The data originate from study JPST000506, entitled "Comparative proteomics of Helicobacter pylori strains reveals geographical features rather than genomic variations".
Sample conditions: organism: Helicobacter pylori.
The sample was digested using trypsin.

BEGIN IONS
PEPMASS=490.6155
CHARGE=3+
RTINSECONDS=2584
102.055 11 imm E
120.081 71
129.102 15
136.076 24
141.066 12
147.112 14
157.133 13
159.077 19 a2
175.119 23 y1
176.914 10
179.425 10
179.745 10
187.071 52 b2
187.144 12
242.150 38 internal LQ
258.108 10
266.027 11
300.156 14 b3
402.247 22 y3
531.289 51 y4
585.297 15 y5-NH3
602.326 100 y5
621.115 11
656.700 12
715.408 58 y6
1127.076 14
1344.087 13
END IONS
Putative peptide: GELQITILAENLR [secure]
Molecular formula: C64H112N18O21; Precursor error: -0.2 ppm; Cleavages seen: 7 of 12; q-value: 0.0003; Source protein: Large ribosomal subunit assembly factor BipA (bipA, O25225); Position in protein: 360-372; Protein's organism: Helicobacter pylori; Observed mass: 1468.825 Da; Order not shown by the fragments: G1-E2, Q4-I7, N11-L12